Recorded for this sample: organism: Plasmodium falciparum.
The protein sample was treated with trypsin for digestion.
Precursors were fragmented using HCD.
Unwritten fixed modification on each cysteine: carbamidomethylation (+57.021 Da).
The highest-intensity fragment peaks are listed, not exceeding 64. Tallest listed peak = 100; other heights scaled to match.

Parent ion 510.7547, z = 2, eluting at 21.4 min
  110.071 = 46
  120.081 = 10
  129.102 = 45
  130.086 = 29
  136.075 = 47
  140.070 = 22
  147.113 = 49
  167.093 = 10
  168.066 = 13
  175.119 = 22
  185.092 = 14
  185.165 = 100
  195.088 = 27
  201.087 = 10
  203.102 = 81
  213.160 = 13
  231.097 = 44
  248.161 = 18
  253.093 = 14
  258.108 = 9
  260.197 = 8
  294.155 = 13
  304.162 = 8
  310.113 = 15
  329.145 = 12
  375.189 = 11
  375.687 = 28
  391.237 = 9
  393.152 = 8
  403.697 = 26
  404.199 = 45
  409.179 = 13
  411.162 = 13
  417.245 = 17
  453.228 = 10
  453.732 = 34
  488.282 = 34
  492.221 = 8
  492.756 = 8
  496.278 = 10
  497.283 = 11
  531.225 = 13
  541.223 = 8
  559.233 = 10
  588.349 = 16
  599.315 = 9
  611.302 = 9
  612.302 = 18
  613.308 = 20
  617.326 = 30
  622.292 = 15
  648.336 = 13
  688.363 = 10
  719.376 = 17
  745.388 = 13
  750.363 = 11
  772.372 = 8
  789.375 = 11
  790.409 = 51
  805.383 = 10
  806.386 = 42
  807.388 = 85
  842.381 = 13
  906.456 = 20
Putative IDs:
#1 TEAAEQMLK 0.99
Monoisotopic mass: 1019.4957 Da
Mass error: -0.9 ppm
Explained intensity: 25%
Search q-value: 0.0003
Neutral mass: 1019.495 Da
Order not shown by the fragments: T1-E2, E5-Q6
Interpreted peaks: 129.102 (y_1-H2O), 130.086 (y_1-NH3), 147.113 (y_1), 203.102 (a_2), 231.097 (b_2), 260.197 (y_2), 329.145 (int. AEQ), 391.237 (y_3), 648.336 (y_5), 719.376 (y_6), 790.409 (y_7)